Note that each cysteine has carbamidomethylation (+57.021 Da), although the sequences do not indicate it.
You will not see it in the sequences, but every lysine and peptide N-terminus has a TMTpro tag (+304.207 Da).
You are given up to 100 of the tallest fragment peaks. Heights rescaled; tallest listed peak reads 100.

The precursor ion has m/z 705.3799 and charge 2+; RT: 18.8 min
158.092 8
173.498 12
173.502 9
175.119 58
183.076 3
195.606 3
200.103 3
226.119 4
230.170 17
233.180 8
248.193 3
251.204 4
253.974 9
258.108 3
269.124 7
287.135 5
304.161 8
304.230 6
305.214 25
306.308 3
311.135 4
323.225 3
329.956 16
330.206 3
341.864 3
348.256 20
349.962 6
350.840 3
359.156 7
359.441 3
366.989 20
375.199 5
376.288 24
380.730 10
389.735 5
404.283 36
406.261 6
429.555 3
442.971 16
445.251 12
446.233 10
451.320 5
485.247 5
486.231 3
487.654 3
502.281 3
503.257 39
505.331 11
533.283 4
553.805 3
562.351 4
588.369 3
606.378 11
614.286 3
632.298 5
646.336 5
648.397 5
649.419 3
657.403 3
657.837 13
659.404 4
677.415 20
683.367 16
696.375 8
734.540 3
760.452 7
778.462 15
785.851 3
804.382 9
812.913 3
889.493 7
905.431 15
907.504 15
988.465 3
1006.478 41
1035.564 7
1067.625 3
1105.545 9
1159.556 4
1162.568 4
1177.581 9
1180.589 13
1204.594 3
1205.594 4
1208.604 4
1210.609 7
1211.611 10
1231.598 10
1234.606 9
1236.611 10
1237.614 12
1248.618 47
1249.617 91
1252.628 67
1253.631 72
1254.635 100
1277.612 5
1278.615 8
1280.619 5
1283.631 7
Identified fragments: y(1) = 175.119 | y(2) = 304.161 | y(3) = 375.199 | y(4) = 503.257 | y(5) = 632.298 | y(7) = 804.382 | y(8) = 905.431 | y(9) = 1006.478 | b(1) = 404.283 | b(2) = 505.331 | b(3) = 606.378 | b(4) = 677.415 | b(5) = 778.462 | b(6) = 907.504 | b(7) = 1035.564 | y(1)-NH3 = 158.092 | y(2)-NH3 = 287.135 | y(4)-H2O = 485.247 | y(4)-NH3 = 486.231 | y(5)-H2O = 614.286 | y(9)-H2O = 988.465 | b(3)-H2O = 588.369 | b(4)-H2O = 659.404 | b(5)-H2O = 760.452 | b(6)-H2O = 889.493 | a(1) = 376.288 | a(4) = 649.419 | prec-H2O++ = 696.375 | int TEQ = 359.156 | whole tag = 305.214
Possible identities:
1. VTTATEQAER | 99%
Calculated monoisotopic mass: 1408.7483 Da; Mass error: -2.1 ppm; Bond coverage: 9 of 9; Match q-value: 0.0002

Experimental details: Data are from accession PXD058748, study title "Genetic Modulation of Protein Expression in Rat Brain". The sample was sourced from Rattus norvegicus. Sample details: material: whole brain. Peptides were produced with trypsin as the protease. Measured on Orbitrap Fusion (HCD).